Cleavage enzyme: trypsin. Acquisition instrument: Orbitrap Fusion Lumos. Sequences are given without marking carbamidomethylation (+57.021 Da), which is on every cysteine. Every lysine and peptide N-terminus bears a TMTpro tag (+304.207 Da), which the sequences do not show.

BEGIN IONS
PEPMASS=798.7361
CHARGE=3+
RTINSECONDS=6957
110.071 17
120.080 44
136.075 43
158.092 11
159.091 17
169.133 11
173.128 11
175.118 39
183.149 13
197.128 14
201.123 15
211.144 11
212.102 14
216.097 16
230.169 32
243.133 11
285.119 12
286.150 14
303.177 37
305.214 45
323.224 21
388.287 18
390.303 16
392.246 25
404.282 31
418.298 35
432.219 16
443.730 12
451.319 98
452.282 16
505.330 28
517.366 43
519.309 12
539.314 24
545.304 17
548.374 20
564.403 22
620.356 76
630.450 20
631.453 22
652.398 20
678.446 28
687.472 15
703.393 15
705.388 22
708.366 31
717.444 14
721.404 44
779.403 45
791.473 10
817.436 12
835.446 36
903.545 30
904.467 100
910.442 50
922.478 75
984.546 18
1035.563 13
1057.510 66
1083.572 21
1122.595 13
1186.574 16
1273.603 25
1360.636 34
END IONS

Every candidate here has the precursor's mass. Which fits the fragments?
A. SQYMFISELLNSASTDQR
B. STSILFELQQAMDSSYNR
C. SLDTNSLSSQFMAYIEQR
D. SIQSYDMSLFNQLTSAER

Choice C (SLDTNSLSSQFMAYIEQR). A count of matched b and y ions gives 3 for A, 2 for B, 16 for C and 3 for D.

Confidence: 0.99
Fragment annotation: 175.118 is y1, 303.177 is y2, 432.219 is y3, 545.304 is y4, 708.366 is y5, 779.403 is y6, 910.442 is y7, 1057.510 is y8, 392.246 is b1, 505.330 is b2, 620.356 is b3, 721.404 is b4, 835.446 is b5, 922.478 is b6, 1035.563 is b7, 1122.595 is b8, 158.092 is y1-17, 286.150 is y2-17, 703.393 is b4-18, 817.436 is b5-18, 904.467 is b6-18, 173.128 is int(SL-28), 201.123 is int(SL), 216.097 is int(TN), 243.133 is int(IE), 120.080 is imm. F, 136.075 is imm. Y, 305.214 is whole tag
Probable co-eluting peptide: VLLGSEQGSLQLWNIK (3+, m/z 798.47): 451.319 is y1, 517.366 is b2, 564.403 is y2, 630.450 is b3, 678.446 is y3, 687.472 is b4, 903.545 is b6